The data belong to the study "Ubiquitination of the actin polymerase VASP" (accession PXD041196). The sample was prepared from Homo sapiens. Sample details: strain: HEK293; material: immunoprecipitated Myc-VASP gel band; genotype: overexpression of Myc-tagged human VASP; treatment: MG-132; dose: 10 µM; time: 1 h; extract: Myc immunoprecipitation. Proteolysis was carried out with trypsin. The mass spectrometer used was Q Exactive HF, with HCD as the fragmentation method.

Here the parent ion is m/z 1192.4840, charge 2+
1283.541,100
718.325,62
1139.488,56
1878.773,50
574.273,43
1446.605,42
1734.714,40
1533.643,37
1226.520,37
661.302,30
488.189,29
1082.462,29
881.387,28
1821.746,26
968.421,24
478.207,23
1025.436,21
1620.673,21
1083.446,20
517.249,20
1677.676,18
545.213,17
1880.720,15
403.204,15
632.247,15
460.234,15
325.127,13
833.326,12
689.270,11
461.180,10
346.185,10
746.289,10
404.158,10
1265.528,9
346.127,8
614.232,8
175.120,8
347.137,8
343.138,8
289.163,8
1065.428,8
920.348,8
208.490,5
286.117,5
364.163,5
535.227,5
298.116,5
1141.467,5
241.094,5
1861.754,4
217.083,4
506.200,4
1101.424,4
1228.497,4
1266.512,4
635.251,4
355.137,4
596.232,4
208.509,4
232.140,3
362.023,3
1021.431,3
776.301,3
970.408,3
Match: GGGGGGYGSGGSSYGSGGGSYGSGGGGGGGR
Estimated probability: 99%
Chemical formula: C93H134N34O41
Calculated mass: 2382.9446 Da
Share of listed intensity explained: 87%
Bond coverage: 26 of 30
From protein: Keratin, type II cytoskeletal 1 (KRT1, P04264)
Protein positions: 519-549
Organism: Homo sapiens
Neutral mass: 2382.953 Da
Order taken from the database: none
Peak identities: y17 = 1283.541; y10 = 718.325; y15 = 1139.488; y24 = 1878.773; y8 = 574.273; y18 = 1446.605; y22 = 1734.714; y19 = 1533.643; y16 = 1226.520; y9 = 661.302; b7-H2O = 488.189; y14 = 1082.462; y11 = 881.387; y23 = 1821.746; y12 = 968.421; a7 = 478.207; y13 = 1025.436; y20 = 1620.673; y7 = 517.249; y21 = 1677.676; b8-H2O = 545.213; y5 = 403.204; b9-H2O = 632.247; y6 = 460.234; b6-H2O = 325.127; b12-H2O = 833.326; b10-H2O = 689.270; y4 = 346.185; b11-H2O = 746.289; y17-H2O = 1265.528; y1 = 175.120; b6 = 343.138; y3 = 289.163; y14-NH3 = 1065.428; b13-H2O = 920.348; b5 = 286.117; y24-NH3 = 1861.754; b7 = 506.200; b14 = 1101.424; y17-NH3 = 1266.512; y2 = 232.140; y25^2+ = 1021.431